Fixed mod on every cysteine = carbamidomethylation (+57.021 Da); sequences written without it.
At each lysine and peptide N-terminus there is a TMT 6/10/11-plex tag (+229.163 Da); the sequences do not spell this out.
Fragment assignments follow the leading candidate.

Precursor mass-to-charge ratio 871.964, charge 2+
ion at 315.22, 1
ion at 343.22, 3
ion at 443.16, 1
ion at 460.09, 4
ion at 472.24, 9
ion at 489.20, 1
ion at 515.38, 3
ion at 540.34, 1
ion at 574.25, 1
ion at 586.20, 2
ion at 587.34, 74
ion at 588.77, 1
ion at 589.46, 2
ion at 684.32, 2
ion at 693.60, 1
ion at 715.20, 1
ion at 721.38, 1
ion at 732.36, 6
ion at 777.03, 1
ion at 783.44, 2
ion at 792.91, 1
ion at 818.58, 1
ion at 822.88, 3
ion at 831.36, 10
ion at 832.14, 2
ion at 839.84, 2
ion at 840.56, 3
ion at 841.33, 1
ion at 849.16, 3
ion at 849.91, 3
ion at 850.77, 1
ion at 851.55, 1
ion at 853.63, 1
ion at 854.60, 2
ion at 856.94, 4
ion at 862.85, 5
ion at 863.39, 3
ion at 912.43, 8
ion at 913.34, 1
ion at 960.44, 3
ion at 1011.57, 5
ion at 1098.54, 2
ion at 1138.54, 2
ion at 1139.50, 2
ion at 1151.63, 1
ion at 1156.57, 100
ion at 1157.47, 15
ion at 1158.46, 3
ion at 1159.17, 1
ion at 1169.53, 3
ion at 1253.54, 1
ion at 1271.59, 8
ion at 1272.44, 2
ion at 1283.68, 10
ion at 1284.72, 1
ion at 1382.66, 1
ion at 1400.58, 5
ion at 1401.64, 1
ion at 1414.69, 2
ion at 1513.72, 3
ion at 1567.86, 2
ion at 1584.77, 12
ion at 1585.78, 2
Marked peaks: 460.09 = y4, 574.25 = y5 +N, 732.36 = y7 +SA, 831.36 = y8 +V, 960.44 = y9 +E, 1156.57 = y11 +PV, 1271.59 = y12 +D, 1400.58 = y13 +E, 343.22 = b1 +L, 472.24 = b2 +E, 587.34 = b3 +D, 783.44 = b5 +PV, 912.43 = b6 +E, 1011.57 = b7 +V, 1098.54 = b8 +S, 1169.53 = b9 +A, 1283.68 = b10 +N, 1138.54 = y11-H2O, 862.85 = p-H2O(2+), 913.34 = b6+i, 1157.47 = y11+i, 1272.44 = y12+i, 1284.72 = b10+i, 1401.64 = y13+i
Candidates:
- LEDPVEVSANPSTR [0.99]
Mods: only the fixed ones
Calculated monoisotopic mass: 1741.9049 Da
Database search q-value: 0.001
Source protein: ATP-dependent RNA helicase SrmB (srmB, P21507)
Order taken from the database: P4-V5, P11-R14

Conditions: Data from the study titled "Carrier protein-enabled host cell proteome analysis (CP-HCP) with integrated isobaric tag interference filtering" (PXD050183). The biological source of the sample is Escherichia coli. Conditions of this sample: strain: DH5-alpha; material: cell lysate digest; medium: LB broth. Proteins were cut into peptides with trypsin. Spectra were recorded on Orbitrap Fusion using CID fragmentation. Fragment m/z values are accurate only to about 0.5.